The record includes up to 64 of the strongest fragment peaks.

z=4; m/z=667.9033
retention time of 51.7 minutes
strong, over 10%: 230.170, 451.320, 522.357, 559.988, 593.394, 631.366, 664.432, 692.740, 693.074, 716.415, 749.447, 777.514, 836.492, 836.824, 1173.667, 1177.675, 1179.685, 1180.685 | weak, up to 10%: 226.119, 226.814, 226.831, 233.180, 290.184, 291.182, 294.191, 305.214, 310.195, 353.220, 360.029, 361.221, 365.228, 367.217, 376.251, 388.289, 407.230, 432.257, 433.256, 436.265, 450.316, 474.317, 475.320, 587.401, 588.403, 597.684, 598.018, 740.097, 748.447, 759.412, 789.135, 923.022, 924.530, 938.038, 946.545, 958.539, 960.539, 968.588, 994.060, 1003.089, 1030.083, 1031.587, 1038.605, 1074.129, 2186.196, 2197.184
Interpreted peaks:
ion	m/z
tag ion	305.21
b3++	310.20
b4++	367.22
b5-NH3++	407.23
y1	451.32
y2	522.36
b10+++	559.99
y3	593.39
b11+++	597.68
b11+++ isotope	598.02
b12+++	631.37
y4	664.43
b14+++	692.74
b14+++ isotope	693.07
b15+++	716.42
b16+++	740.10
y5	777.51
b12-NH3++	938.04
b12++	946.55
b6	958.54
y13++	968.59
b13++	1003.09
b14++	1038.61
b15++	1074.13
Proposed sequence: [+304.2071]-TGRNPQTGK[+304.2071]EITIAAAK[+304.2071] - high, 99%
Calculated mass: 2667.5853 Da
Precursor mass error: -0.5 ppm
Share of listed intensity explained: 45%
Bonds covered: 10 of 16
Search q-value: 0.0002
Measured neutral mass: 2667.584 Da
Order not fixed by the main ion series: T1-R3, P5-Q6, T7-E10

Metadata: Enzymatic digestion was performed using trypsin. These spectra were measured on Orbitrap Fusion Lumos.